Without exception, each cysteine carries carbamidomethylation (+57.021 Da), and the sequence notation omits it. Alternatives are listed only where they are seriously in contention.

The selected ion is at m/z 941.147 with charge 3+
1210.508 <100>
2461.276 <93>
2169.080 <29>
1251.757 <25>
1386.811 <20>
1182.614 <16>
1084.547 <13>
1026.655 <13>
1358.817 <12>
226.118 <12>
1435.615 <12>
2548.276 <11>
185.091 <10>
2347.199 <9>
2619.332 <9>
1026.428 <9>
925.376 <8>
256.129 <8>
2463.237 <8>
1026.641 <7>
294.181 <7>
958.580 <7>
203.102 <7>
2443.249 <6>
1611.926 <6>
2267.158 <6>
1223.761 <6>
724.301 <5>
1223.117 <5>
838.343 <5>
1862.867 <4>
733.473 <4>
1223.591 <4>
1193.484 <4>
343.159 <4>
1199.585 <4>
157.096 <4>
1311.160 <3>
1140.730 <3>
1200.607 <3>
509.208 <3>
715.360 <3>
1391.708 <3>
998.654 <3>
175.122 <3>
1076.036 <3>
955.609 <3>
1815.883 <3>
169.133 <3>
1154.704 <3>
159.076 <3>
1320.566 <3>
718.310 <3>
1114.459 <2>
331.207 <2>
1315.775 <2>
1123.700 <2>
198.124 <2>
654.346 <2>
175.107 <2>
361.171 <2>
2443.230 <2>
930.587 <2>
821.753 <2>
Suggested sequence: TTASPPVPVRPVLAPQPSTSNSQCSSR
Confidence in the match: secure, 99%
Modifications: only the fixed ones; Elemental formula: C118H197N37O41S; Monoisotopic mass: 2820.4188 Da; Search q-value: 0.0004; Observed mass: 2820.419 Da
Peak annotations: y1 = 175.122 | y4 = 509.208 | y6 = 724.301 | y7 = 838.343 | y8 = 925.376 | y9 = 1026.428 | y11 = 1210.508 | y13 = 1435.615 | y13^2 = 718.310 | y17 = 1815.883 | y20^2 = 1084.547 | y21 = 2267.158 | y22^2 = 1182.614 | y23 = 2461.276 | y24 = 2548.276 | y25 = 2619.332 | b2 = 203.102 | b4 = 361.171 | b7 = 654.346 | b13 = 1315.775 | b14 = 1386.811 | b16 = 1611.926 | y11-NH3 = 1193.484 | y12-H2O = 1320.566 | y20-NH3^2 = 1076.036 | y22-NH3 = 2347.199 | y23-H2O = 2443.249 | b2-H2O = 185.091 | b3-H2O = 256.129 | b4-H2O = 343.159 | a2 = 175.107 | a14 = 1358.817 | internal AS = 159.076 | internal PQ-CO = 198.124 | internal PQ = 226.118 | internal PPV = 294.181

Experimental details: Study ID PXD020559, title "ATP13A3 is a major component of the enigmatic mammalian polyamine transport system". Sample from Cricetulus griseus. Sample conditions: strain: CHO cells; material: cells; extract: membrane fraction. Protease used: trypsin. Instrument | Q Exactive HF. These are deconvoluted peaks, so an ion of higher charge, the precursor included, can appear at its 1+ m/z.